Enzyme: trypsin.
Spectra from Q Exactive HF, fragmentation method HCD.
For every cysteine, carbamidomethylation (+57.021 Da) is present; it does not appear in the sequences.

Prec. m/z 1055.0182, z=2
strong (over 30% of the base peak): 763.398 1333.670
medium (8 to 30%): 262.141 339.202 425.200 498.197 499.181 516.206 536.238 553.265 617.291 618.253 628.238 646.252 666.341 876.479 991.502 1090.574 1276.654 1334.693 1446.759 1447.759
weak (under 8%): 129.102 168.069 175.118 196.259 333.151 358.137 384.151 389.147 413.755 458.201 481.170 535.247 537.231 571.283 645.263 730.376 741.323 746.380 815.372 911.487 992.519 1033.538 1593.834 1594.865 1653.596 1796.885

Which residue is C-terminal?
K = lysine.

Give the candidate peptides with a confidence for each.
1) TGAGNDFLGWVDLPLQYDK (99%)

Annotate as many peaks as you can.
129.10  y1-H2O
262.14  y2
339.20  internal PLQ
358.14  internal AGND
384.15  b5-NH3
425.20  y3
458.20  internal GWVD
498.20  b6-H2O
499.18  b6-NH3
516.21  b6
535.25  y4-H2O
536.24  y4-NH3
553.27  y4
617.29  internal PLQYD
645.26  b7-H2O
646.25  b7-NH3
666.34  y5
746.38  y6-NH3
763.40  y6
815.37  b9-H2O
876.48  y7
991.50  y8
1090.57  y9
1276.65  y10
1333.67  y11
1446.76  y12
1447.76  y12 iso1
1593.83  y13

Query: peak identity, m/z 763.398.
Peak at m/z 763.398, assigned y6: the last 6 residues (PLQYDK), charge 1+.